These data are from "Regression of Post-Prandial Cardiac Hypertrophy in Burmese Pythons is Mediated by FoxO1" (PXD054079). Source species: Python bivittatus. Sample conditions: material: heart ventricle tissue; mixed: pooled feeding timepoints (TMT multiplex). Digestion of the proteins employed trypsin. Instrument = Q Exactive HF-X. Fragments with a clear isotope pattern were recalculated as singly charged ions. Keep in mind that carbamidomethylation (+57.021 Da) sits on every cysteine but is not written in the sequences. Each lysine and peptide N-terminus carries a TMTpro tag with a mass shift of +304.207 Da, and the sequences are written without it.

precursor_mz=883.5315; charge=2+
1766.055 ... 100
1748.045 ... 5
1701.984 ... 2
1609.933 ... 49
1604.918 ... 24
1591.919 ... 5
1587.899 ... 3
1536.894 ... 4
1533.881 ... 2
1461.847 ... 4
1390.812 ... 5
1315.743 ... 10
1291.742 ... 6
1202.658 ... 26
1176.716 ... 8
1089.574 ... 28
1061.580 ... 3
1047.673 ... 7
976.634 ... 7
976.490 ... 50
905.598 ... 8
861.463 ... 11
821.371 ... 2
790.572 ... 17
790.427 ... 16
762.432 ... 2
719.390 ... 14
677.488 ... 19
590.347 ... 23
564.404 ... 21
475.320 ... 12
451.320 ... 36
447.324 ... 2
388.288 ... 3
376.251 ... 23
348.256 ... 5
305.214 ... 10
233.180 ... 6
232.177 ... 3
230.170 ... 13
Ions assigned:
| m/z | ion |
|---|---|
| 305.214 | whole tag |
| 348.256 | a(1) |
| 376.251 | b(1) |
| 447.324 | a(2) |
| 451.320 | y(1) |
| 475.320 | b(2) |
| 564.404 | y(2) |
| 590.347 | b(3) |
| 677.488 | y(3) |
| 719.390 | b(4) |
| 762.432 | a(5) |
| 790.427 | b(5) |
| 790.572 | y(4) |
| 861.463 | b(6) |
| 905.598 | y(5) |
| 976.490 | b(7) |
| 976.634 | y(6) |
| 1047.673 | y(7) |
| 1061.580 | a(8) |
| 1089.574 | b(8) |
| 1176.716 | y(8) |
| 1202.658 | b(9) |
| 1291.742 | y(9) |
| 1315.743 | b(10) |
| 1390.812 | y(10) |
| 1766.055 | p |
Top candidate: AVDEAADILLK
Assignment confidence: 0.99
Lower-ranked matches: none in contention
Modifications: only the fixed ones; Formula: C67[13C]14H138N14[15N]4O24; Precursor mass error: +0.1 ppm; Intensity explained: 79%; Cleavages seen: 10 of 10; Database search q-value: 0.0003; From protein: MICOS complex subunit MIC60 (IMMT, A0A9F2RAL8); Taxon: Python bivittatus; Measured neutral mass: 1765.048 Da; Order not shown by the fragments: none